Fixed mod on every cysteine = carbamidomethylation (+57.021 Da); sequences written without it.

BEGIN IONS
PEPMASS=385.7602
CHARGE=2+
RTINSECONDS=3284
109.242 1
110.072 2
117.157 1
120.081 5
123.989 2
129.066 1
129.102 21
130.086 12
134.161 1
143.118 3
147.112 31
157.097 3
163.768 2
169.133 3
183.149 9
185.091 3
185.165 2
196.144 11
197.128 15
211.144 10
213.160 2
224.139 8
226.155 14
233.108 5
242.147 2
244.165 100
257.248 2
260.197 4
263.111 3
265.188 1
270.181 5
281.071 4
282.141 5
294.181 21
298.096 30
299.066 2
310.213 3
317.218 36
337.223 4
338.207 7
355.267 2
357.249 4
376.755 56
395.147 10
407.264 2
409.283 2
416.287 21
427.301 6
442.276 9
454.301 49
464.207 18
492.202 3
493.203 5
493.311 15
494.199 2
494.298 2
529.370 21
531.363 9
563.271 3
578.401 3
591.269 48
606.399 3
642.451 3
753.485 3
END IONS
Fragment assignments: 147.112 -> y1 +K, 260.197 -> y2 +L, 317.218 -> y3 +G, 416.287 -> y4 +V, 529.370 -> y5 +L, 265.188 -> y5^2, 642.451 -> y6 +L, 242.147 -> b2 +QL, 454.301 -> b4 +LV, 129.102 -> y1-H2O, 130.086 -> y1-NH3, 224.139 -> b2-H2O, 337.223 -> b3-H2O, 338.207 -> b3-NH3, 493.311 -> b5-H2O, 494.298 -> b5-NH3, 606.399 -> b6-H2O, 376.755 -> p-H2O^2, 270.181 -> int LVG
Ranked matches:
1. QLLVGLK	99%
Molecular formula: C36H67N9O9
Intensity explained: 43%
Backbone bonds with an ion: 6 of 6
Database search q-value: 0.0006
Measured neutral mass: 769.506 Da
Apparently also in the isolation window: CHPPVLPLPK, 3+, precursor 386.55. Ions: 244.165 -> y2, 298.096 -> b2, 357.249 -> y3, 395.147 -> b3, 492.202 -> b4, 591.269 -> b5

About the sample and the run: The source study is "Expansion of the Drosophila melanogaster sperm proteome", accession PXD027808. Material from Drosophila melanogaster was analysed. The sample: strain: w1118; material: sperm from seminal vesicles; time: 7 days old; medium: cornmeal medium. The digestion used trypsin. Data were collected on Q Exactive.